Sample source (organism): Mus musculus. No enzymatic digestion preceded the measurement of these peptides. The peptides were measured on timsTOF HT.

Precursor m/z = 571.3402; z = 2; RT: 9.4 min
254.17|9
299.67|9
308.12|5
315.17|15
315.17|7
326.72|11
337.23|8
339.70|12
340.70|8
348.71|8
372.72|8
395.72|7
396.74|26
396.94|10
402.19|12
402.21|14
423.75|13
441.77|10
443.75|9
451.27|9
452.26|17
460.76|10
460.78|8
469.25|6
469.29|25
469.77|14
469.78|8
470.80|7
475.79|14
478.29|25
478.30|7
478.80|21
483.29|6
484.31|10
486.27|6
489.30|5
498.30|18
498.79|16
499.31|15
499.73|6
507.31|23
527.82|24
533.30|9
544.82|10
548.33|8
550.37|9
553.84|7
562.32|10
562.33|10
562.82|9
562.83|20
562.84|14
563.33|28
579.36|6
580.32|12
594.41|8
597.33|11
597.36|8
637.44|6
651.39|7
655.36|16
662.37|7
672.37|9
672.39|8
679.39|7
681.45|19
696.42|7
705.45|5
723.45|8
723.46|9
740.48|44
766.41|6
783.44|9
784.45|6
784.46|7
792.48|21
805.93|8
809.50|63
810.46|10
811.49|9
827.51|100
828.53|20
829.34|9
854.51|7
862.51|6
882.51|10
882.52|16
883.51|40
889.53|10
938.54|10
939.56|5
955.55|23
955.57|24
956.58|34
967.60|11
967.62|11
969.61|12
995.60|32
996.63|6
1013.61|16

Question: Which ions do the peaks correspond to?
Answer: 740.48: y6 | 827.51: y7 | 955.57: y8 | 478.29: y8++ | 527.82: y9++ | 315.17: b3 | 655.36: b6 | 783.44: b7 | 882.51: b8 | 441.77: b8++ | 995.60: b9 | 498.30: b9++ | 723.45: y6-NH3 | 809.50: y7-H2O | 938.54: y8-NH3 | 469.29: y8-H2O++ | 469.77: y8-NH3++ | 766.41: b7-NH3 | 489.30: b9-H2O++ | 562.33: precursor-H2O++ | 562.83: precursor-NH3++ | 469.25: int(QSPR) | 594.41: int(PRKVL) | 562.84: precursor-H2O++ isotope

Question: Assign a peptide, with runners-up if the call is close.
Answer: SVQSPRKVLQ (99%)

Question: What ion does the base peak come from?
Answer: It is y7 at m/z 827.51: the last 7 residues (SPRKVLQ), charge 1+.

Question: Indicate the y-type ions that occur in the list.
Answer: y6, y7, y8 and y9.

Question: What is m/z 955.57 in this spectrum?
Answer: Identity of m/z 955.57: y8 - the last 8 residues (QSPRKVLQ), charge 1+.

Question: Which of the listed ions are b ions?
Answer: b3, b6, b7, b8 and b9.